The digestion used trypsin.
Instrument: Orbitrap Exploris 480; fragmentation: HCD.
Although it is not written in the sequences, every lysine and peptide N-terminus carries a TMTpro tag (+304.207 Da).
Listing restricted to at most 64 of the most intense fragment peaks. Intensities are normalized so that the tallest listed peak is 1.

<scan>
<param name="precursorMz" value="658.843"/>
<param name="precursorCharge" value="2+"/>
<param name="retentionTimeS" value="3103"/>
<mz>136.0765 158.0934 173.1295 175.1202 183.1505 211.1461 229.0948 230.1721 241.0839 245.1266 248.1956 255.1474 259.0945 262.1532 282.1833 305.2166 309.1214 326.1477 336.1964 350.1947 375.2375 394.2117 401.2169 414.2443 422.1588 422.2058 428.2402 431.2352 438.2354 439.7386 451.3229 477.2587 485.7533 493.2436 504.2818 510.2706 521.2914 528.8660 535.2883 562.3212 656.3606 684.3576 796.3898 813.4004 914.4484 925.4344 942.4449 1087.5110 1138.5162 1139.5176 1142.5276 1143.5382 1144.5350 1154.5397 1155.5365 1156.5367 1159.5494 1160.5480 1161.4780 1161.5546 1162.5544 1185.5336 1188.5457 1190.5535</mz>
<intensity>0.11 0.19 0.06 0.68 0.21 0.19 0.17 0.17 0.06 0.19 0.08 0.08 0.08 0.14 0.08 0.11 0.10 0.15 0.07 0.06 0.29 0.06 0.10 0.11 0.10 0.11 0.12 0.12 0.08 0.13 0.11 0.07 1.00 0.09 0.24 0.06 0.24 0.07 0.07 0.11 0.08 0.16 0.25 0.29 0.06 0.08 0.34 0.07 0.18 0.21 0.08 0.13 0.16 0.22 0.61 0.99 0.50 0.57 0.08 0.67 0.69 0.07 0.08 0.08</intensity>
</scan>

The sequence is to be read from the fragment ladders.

In neutral form, the 2+ precursor at m/z 658.843 has a mass of 1315.671 Da.

Beginning at water plus a proton (19.018), read the y ions from the C-terminus:
y1 175.1202: +156.1024 = R
y2 262.1532: +87.0330 = S
y3 375.2375: +113.0843 = L/I
y4 504.2818: +129.0443 = E
y6 796.3898: +292.1080 = tentatively E + Y, order unknown
y7 925.4344: +129.0446 = E
MH+ exceeds the last y ion by 391.24, corresponding to S with the terminal +304.21

b series, N-terminal residue first, counted from a proton (1.007):
b2 521.2914: +520.2841 = tentatively C + L/I, or D + T, or E + S, after taking off the terminal +304.21, order unknown
b3 684.3576: +163.0662 = Y
b4 813.4004: +129.0428 = E
b5 942.4449: +129.0445 = E
The whole peptide (MH+ - H2O) lies 356.22 above the last b ion, matching unidentified residues

The match is the peptide SEYEELSR. Its calculated mass is 1315.658 Da. The masses do not tell L from I, so that choice is not read from the ladders.

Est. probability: 0.99
Ion assignments:
175.1202: y(1)+
262.1532: y(2)+
375.2375: y(3)+
504.2818: y(4)+
796.3898: y(6)+
925.4344: y(7)+
521.2914: b(2)+
684.3576: b(3)+
813.4004: b(4)+
942.4449: b(5)+
158.0934: y(1)-NH3+
245.1266: y(2)-NH3+
656.3606: a(3)+
914.4484: a(5)+
422.1588: internal EYE
136.0765: imm(Y)
305.2166: whole tag